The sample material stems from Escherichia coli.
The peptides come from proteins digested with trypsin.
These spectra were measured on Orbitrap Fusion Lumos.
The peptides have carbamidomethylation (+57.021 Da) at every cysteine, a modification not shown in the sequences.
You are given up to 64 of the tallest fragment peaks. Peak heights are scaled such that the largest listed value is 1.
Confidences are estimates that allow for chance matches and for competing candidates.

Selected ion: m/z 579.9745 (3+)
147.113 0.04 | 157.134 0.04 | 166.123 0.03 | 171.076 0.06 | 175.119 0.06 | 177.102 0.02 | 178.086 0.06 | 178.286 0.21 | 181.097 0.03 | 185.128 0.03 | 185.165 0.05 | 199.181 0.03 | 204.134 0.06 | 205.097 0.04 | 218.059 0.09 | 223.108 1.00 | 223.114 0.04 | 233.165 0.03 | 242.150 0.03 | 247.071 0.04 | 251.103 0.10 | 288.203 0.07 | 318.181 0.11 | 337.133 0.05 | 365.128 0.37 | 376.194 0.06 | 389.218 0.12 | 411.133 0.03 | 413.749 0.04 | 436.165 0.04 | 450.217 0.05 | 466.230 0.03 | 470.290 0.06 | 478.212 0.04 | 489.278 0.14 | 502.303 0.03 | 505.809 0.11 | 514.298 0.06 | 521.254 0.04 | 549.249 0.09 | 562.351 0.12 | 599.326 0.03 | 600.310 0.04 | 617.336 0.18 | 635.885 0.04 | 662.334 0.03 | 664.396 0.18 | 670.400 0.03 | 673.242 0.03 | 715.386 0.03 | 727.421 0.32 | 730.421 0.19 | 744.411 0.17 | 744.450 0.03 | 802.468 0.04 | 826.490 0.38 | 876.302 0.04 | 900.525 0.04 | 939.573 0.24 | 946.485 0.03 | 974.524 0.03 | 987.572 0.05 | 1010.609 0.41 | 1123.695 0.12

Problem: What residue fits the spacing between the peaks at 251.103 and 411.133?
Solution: Taking the difference yields 160.030, in agreement with cysteine (C) with carbamidomethylation, residue mass 160.031.

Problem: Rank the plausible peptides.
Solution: SYCGFIAIVGRPNVGK [almost certain]

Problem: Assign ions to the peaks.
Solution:
| m/z | ion |
|---|---|
| 223.108 | a2 |
| 1010.609 | y10 |
| 826.490 | y8 |
| 365.128 | internal CGF |
| 727.421 | y7 |
| 939.573 | y9 |
| 664.396 | y13++ |
| 744.411 | y14++ |
| 1123.695 | y11 |
| 389.218 | internal GFIA |
| 562.351 | y11++ |
| 505.809 | y10++ |
| 318.181 | internal GFI |
| 251.103 | b2 |
| 218.059 | internal CG |
| 204.134 | y2 |
| 470.290 | y9++ |
| 514.298 | y5 |
| 413.749 | y8++ |
| 635.885 | y12++ |
| 157.134 | internal IA-CO |
| 147.113 | y1 |
| 478.212 | internal CGFI |
| 205.097 | internal GF |
| 411.133 | b3 |
| 185.128 | internal IA |
| 670.400 | y6 |
| 177.102 | internal GF-CO |